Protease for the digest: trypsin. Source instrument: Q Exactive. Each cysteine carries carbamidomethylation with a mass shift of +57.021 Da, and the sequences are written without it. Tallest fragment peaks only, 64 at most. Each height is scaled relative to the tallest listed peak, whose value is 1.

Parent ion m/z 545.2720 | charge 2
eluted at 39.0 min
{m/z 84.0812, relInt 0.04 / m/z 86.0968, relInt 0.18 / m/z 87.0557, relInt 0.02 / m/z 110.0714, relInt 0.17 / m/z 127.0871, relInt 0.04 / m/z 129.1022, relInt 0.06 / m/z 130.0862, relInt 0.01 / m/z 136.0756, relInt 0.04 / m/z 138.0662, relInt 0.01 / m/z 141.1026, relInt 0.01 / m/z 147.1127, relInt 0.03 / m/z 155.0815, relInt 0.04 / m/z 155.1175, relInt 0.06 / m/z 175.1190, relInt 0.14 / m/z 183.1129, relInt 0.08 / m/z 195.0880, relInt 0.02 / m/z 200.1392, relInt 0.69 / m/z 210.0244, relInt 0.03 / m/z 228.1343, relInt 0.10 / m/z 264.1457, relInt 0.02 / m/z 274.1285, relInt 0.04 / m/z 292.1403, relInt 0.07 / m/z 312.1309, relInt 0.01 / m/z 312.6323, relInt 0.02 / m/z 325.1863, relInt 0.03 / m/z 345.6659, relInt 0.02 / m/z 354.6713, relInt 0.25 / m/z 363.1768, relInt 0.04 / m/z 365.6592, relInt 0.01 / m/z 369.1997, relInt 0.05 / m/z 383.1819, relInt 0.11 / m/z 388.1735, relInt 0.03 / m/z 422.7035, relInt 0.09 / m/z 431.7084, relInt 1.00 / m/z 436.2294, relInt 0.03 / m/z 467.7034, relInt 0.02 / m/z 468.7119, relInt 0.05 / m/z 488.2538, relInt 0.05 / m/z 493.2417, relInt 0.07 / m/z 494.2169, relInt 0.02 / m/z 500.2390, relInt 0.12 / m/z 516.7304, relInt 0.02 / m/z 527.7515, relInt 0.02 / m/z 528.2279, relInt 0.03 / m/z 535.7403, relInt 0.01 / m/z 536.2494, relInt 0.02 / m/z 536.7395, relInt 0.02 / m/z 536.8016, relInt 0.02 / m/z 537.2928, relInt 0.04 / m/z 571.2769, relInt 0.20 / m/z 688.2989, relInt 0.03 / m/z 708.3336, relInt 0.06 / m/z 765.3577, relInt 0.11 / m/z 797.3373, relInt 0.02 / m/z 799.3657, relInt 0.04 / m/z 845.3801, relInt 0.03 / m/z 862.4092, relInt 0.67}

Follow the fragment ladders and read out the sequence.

Precursor record: m/z 545.2720 | charge 2+ | neutral mass 1088.529 Da.

Beginning at water plus a proton (19.018), read the y ions from the C-terminus:
y1 175.1190: +156.1012 = R
y3 369.1997: +194.0807 = perhaps G + H (order unknown)
y4 500.2390: +131.0393 = M
y5 571.2769: +71.0379 = A
y6 708.3336: +137.0567 = H
y7 765.3577: +57.0241 = G
y8 862.4092: +97.0515 = P
From the final y ion to the full peptide (MH+): 227.13 = perhaps A + R, or L/I + N, or Q + V (order unknown)

b ladder, read from the N-terminal end, beginning with a proton (1.007):
b2 228.1343: +227.1270 = perhaps A + R, or L/I + N, or Q + V (order unknown)
b3 325.1863: +97.0520 = P

Putting the steps together: {227.1270}PGHAM{194.0807}R. This is not a full sequence.

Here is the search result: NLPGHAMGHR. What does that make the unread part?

- NL: calculated 227.127, observed 227.1270
- GH: calculated 194.080, observed 194.0807
Its calculated mass is 1088.530 Da, and the precursor gives 1088.529.

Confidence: almost certain, 99%
Peaks accounted for: immonium L/I 86.0968, a1 87.0557, immonium H 110.0714, int. PG-CO 127.0871, int. PG 155.0815, y1 175.1190, int. GH 195.0880, a2 200.1392, b2 228.1343, int. PGH 292.1403, b3 325.1863, y6 2+ 354.6713, int. PGHA 363.1768, y3 369.1997, y7 2+ 383.1819, y8 2+ 431.7084, y9 2+ 488.2538, int. PGHAM 494.2169, y4 500.2390, y5 571.2769, y6 708.3336, y7 765.3577, y8-NH3 845.3801, y8 862.4092